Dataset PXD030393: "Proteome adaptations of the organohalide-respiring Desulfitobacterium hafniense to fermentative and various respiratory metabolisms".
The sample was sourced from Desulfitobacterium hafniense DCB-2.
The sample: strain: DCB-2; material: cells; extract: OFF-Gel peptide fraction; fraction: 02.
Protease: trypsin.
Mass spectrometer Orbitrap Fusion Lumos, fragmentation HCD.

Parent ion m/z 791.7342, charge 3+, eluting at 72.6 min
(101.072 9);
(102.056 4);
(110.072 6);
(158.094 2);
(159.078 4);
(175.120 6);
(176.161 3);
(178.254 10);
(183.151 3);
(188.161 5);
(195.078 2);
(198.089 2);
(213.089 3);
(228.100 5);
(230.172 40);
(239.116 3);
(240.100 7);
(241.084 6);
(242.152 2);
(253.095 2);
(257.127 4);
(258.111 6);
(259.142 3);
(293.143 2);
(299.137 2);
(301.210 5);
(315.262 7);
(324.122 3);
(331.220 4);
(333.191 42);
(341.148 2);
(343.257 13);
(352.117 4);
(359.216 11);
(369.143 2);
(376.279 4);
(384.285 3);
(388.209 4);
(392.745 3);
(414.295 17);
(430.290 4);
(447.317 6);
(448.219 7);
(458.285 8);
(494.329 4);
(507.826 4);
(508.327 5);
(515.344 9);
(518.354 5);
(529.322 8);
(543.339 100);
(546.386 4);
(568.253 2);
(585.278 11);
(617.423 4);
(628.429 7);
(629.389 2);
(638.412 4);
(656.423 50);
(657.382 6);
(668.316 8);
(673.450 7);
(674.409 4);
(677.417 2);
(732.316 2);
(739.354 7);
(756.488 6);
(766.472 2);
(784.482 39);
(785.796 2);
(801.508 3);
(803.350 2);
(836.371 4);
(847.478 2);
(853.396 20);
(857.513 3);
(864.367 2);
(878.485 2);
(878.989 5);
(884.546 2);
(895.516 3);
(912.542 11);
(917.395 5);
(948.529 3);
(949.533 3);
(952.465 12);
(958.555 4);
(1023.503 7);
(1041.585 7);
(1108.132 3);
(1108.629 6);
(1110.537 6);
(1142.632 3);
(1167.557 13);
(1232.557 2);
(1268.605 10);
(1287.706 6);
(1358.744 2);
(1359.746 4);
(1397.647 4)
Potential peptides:
* [+229.1629]-IAEIQQETGSAVNAM[+15.9949]HDGTR	firm, 99%
Molecular formula: C94[13C]4H162N29[15N]O36S
Monoisotopic mass: 2372.1593 Da
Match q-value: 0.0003
Protein: Methyl-accepting chemotaxis sensory transducer (Dhaf_1373, B8G2B1)
Measured neutral mass: 2372.181 Da
Specificity: one end was not made by the enzyme
Residues whose order the peaks leave open: G9-V12, G18-T19
Fragment matches: immonium Q 101.072; immonium E 102.056; immonium H 110.072; y(1)-NH3 158.094; internal TG 159.078; y(1) 175.120; intact tag 230.172; internal QE-H2O 240.100; internal IQ 242.152; internal HD 253.095; internal QQ 257.127; internal QE 258.111; y(2)-NH3 259.142; y(5)++ 293.143; a(1) 315.262; y(3) 333.191; b(1) 343.257; b(2) 414.295; y(4) 448.219; a(3) 515.344; b(3) 543.339; y(5)-NH3 568.253; y(5) 585.278; a(4) 628.429; b(4)-H2O 638.412; b(4) 656.423; y(6)-CH4SO 668.316; y(6) 732.316; y(7)-CH4SO 739.354; a(5) 756.488; b(5)-H2O 766.472; b(5) 784.482; y(7) 803.350; y(8)-CH4SO 853.396; a(6) 884.546; b(6)-NH3 895.516; b(6) 912.542; y(8) 917.395; y(9)-CH4SO 952.465; y(10)-CH4SO 1023.503; b(7) 1041.585; y(11)-CH4SO 1110.537; b(8) 1142.632; y(12)-CH4SO 1167.557; y(13)-CH4SO 1268.605; y(14)-CH4SO 1397.647